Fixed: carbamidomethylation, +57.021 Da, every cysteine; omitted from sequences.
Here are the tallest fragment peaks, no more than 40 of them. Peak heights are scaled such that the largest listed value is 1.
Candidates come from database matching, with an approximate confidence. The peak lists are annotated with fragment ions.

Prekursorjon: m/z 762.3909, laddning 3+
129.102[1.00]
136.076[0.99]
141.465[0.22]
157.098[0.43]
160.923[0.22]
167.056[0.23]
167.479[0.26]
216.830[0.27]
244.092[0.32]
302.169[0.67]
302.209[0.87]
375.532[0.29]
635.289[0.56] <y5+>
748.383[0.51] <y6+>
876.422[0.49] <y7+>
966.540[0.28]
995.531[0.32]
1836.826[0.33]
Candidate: KPGTPVDISVQDATQLCTQAR
Certainty: uncertain, 60%
Not ruled out: another sequence or form - uncertain, 40%

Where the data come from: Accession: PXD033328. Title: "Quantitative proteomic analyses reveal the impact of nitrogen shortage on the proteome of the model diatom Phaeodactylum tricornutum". Species sampled: Phaeodactylum tricornutum. The study provides a reference proteome of the model diatom Phaeodactylum tricornutum under nitrogen shortage. Cells were grown for 7 days in triplicate flasks in nitrogen-rich (10N10P) or nitrate-free (00N10P) artificial seawater medium, and proteomes were compared by label-free quantitative proteomics. Recorded for this sample: strain: Pt1 CCMP2561; material: cells; time: 7 days. Digestion enzyme: trypsin. Spectra from Q Exactive HF, fragmentation method HCD.